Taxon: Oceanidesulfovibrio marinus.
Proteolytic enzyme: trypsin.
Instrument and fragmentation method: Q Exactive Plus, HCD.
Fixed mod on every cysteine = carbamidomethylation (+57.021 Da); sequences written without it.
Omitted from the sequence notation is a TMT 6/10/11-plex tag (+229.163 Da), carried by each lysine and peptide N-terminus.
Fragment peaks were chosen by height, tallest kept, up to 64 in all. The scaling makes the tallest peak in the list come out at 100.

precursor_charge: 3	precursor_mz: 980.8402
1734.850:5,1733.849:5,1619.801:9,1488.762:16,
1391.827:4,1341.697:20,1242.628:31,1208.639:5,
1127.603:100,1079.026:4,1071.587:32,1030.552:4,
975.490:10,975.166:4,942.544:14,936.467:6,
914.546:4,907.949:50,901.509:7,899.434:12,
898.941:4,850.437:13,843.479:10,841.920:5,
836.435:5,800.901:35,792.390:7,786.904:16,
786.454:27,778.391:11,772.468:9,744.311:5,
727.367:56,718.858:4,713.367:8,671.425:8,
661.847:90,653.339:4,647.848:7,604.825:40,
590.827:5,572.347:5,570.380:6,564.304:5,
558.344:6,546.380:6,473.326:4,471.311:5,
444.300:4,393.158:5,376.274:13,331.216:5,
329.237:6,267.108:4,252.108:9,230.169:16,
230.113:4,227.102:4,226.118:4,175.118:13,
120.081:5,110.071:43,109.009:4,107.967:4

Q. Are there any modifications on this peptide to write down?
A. Negative.

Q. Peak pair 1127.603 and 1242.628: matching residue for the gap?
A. Gap of 115.025 observed, consistent with residue mass 115.027 for aspartate (D).

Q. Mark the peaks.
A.
y(1)+ 175.118
y(5)+ 572.347
y(7)+ 772.468
y(8)+ 901.509
y(9)+ 1030.552
y(10)+ 1127.603
y(10)++ 564.304
y(11)+ 1242.628
y(12)+ 1341.697
y(13)+ 1488.762
y(14)+ 1619.801
y(15)+ 1733.849
b(1)+ 331.216
b(2)+ 444.300
b(3)+ 558.344
b(4)+ 671.425
b(14)-NH3++ 898.941
prec-NH3+++ 975.166
internal NMF 393.158
imm H 110.071
imm F 120.081
cleaved tag 230.169
y(15)+ M+1 1734.850

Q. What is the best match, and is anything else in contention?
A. TLNINGVEHNMFVDPEESLANVLR
Match confidence: very strong, 99%
Not ruled out: none close

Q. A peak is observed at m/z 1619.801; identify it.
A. Ion y(14)+ is the peak at m/z 1619.801: the last 14 residues (MFVDPEESLANVLR), charge 1+.

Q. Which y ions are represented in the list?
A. y1, y5, y7, y8, y9, y10, y11, y12, y13, y14 and y15.

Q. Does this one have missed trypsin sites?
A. None were missed.